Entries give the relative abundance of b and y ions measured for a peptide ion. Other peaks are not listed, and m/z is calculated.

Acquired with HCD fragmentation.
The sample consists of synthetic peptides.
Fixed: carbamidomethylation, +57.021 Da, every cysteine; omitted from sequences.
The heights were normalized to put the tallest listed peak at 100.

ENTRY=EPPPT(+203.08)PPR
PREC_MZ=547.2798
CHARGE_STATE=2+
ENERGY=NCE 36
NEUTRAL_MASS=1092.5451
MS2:
175.119 -> 6 y1
227.103 -> 15 b2
369.224 -> 37 y3
434.232 -> 19 y6^2
482.759 -> 4 y7^2
770.404 -> 25 y5
867.457 -> 100 y6

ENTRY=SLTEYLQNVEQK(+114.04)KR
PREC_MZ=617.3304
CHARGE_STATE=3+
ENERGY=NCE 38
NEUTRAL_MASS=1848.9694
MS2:
175.119 -> 54 y1
201.123 -> 65 b2
302.171 -> 12 b3
303.214 -> 21 y2
337.209 -> 2 y4^2
401.730 -> 4 y5^2
431.214 -> 4 b4
451.264 -> 8 y6^2
508.286 -> 19 y7^2
545.352 -> 26 y3
572.315 -> 26 y8^2
594.277 -> 8 b5
628.857 -> 30 y9^2
673.410 -> 54 y4
710.389 -> 26 y10^2
774.910 -> 6 y11^2
802.453 -> 100 y5
825.434 -> 11 y12^2
901.521 -> 48 y6
1015.564 -> 90 y7
1143.623 -> 56 y8
1256.707 -> 18 y9
1419.770 -> 7 y10

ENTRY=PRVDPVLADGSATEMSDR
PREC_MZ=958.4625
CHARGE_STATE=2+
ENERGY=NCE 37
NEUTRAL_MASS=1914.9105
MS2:
175.119 -> 31 y1
254.161 -> 21 b2
353.230 -> 4 b3
468.257 -> 100 b4
508.218 -> 8 y4
637.261 -> 2 y5
664.378 -> 3 b6
777.462 -> 4 b7
809.346 -> 2 y7
848.499 -> 2 b8
953.399 -> 34 y9
963.526 -> 12 b9
1068.426 -> 3 y10
1139.463 -> 5 y11
1178.616 -> 2 b12
1252.547 -> 5 y12
1351.616 -> 2 y13
1408.707 -> 3 b14
1448.669 -> 38 y14
1662.764 -> 2 y16
1741.806 -> 3 b17

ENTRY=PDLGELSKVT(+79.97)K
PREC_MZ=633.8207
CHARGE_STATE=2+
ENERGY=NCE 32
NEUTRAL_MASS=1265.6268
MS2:
147.113 -> 12 y1
213.087 -> 100 b2
326.171 -> 32 b3
383.193 -> 9 b4
512.235 -> 16 b5
527.781 -> 5 y9^2
625.319 -> 17 b6
642.322 -> 16 y5
712.351 -> 5 b7
755.406 -> 12 y6
840.446 -> 15 b8
939.515 -> 23 b9
941.470 -> 25 y8
1054.554 -> 17 y9
1169.581 -> 9 y10

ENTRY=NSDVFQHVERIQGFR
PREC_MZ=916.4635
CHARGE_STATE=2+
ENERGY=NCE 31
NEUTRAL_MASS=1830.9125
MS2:
175.119 -> 15 y1
202.082 -> 6 b2
317.109 -> 8 b3
379.209 -> 4 y3
416.178 -> 9 b4
507.267 -> 5 y4
563.246 -> 2 b5
571.315 -> 7 y9^2
606.791 -> 2 b10^2
620.352 -> 5 y5
635.344 -> 4 y10^2
663.333 -> 1 b11^2
708.878 -> 6 y11^2
727.363 -> 4 b12^2
755.873 -> 4 b13^2
758.413 -> 100 y12^2
776.453 -> 11 y6
815.926 -> 9 y13^2
828.363 -> 5 b7
829.408 -> 5 b14^2
859.442 -> 8 y14^2
905.495 -> 1 y7
927.432 -> 5 b8
1056.474 -> 10 b9
1141.623 -> 2 y9
1212.576 -> 3 b10
1269.681 -> 1 y10
1325.660 -> 2 b11
1416.750 -> 2 y11
1453.718 -> 2 b12
1630.845 -> 2 y13
1657.808 -> 7 b14

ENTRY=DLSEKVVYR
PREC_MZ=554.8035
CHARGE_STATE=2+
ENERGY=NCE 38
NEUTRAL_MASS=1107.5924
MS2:
175.119 -> 82 y1
229.118 -> 68 b2
316.150 -> 17 b3
332.711 -> 27 y5^2
338.182 -> 40 y2
397.232 -> 4 y6^2
437.251 -> 76 y3
440.748 -> 32 y7^2
497.290 -> 8 y8^2
536.319 -> 100 y4
664.414 -> 69 y5
672.356 -> 4 b6
793.457 -> 35 y6
880.489 -> 88 y7

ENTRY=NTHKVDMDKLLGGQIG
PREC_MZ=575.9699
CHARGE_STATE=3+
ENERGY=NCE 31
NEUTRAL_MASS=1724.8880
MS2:
189.123 -> 41 y2
216.098 -> 6 b2
348.177 -> 4 b6^2
353.157 -> 7 b3
481.252 -> 10 b4
580.320 -> 9 b5
591.800 -> 12 b10^2
648.342 -> 25 b11^2
676.853 -> 5 b12^2
695.347 -> 13 b6
705.364 -> 19 b13^2
755.906 -> 11 y14^2
769.393 -> 100 b14^2
826.388 -> 6 b7
941.415 -> 12 b8

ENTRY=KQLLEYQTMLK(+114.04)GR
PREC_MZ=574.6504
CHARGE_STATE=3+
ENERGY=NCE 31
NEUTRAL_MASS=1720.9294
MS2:
175.119 -> 5 y1
232.140 -> 31 y2
237.643 -> 2 y3^2
257.161 -> 4 b2
294.185 -> 9 y4^2
306.689 -> 2 b5^2
359.705 -> 9 y5^2
370.245 -> 10 b3
388.221 -> 4 b6^2
410.229 -> 4 y6^2
452.250 -> 3 b7^2
474.278 -> 61 y3
483.329 -> 11 b4
502.774 -> 9 b8^2
555.790 -> 1 y8^2
587.362 -> 100 y4
612.372 -> 59 b5
676.853 -> 1 y10^2
718.403 -> 64 y5
733.395 -> 1 y11^2
775.435 -> 32 b6
819.451 -> 89 y6
903.493 -> 16 b7
947.509 -> 9 y7
1004.541 -> 14 b8
1110.572 -> 3 y8
1135.582 -> 5 b9
1239.615 -> 1 y9
1248.666 -> 2 b10

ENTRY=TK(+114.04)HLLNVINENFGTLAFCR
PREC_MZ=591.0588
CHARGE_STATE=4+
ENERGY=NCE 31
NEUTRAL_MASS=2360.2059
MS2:
175.119 -> 8 y1
333.673 -> 5 y5^2
335.150 -> 10 y2
344.193 -> 2 b2
354.214 -> 6 b5^2
411.235 -> 15 b6^2
426.238 -> 4 b10^3
460.769 -> 38 b7^2
464.253 -> 2 b11^3
481.252 -> 2 b3
482.218 -> 53 y3
517.311 -> 16 b8^2
553.255 -> 100 y4
574.333 -> 13 b9^2
594.336 -> 10 b4
638.854 -> 18 b10^2
666.339 -> 43 y5
673.347 -> 6 y17^3
695.875 -> 23 b11^2
707.420 -> 11 b5
767.387 -> 21 y6
769.410 -> 12 b12^2
797.920 -> 5 b13^2
821.463 -> 13 b6
824.408 -> 39 y7
848.444 -> 5 b14^2
920.531 -> 23 b7
971.477 -> 5 y8
1033.615 -> 14 b8
1085.520 -> 2 y9
1147.658 -> 3 b9
1276.701 -> 2 b10

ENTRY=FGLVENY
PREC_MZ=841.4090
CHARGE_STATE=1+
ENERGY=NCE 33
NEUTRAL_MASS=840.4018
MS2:
182.081 -> 15 y1
205.097 -> 29 b2
296.124 -> 18 y2
318.181 -> 100 b3
417.250 -> 13 b4
425.167 -> 5 y3
524.235 -> 2 y4
546.292 -> 8 b5
660.335 -> 3 b6